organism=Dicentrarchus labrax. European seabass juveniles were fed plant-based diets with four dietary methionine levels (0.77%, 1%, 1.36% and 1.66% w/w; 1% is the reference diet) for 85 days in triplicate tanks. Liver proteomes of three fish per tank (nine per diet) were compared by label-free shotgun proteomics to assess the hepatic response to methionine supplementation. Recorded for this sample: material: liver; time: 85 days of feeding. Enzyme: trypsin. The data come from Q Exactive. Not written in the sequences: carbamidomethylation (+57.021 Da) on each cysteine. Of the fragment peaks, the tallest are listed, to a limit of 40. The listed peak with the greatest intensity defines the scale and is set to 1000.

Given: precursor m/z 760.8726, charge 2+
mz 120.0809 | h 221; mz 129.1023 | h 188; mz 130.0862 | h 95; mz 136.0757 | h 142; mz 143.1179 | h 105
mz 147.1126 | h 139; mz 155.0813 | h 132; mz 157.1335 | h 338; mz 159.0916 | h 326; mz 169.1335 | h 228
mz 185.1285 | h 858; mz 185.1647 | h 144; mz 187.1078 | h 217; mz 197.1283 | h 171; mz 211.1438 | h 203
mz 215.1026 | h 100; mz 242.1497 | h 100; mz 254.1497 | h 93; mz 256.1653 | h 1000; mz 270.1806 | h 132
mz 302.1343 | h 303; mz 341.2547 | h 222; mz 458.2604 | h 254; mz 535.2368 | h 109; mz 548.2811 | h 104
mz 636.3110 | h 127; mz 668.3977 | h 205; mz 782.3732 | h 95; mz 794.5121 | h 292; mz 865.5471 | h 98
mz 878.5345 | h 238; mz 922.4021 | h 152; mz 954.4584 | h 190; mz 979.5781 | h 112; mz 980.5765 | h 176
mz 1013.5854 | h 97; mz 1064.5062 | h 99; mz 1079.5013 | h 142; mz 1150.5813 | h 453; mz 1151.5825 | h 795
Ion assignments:
y1 +K 147.1126
y4 +SWQ 548.2811
y9 1079.5013
b3 +AAL 256.1653
y1-H2O 129.1023
y1-NH3 130.0862
immonium W 159.0916
Peptide matches:
1. AALWSSEIDSWQK | 0.90
Modifications: none; Formula: C69H101N17O22; Theoretical neutral mass: 1519.7307 Da; Precursor mass error: -0.0 ppm; Explained intensity: 22%; Cleavages seen: 4 of 12; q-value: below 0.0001; Protein's organism: Dicentrarchus labrax; Order not fixed by the main ion series: A1-L3, S5-D9, S10-Q12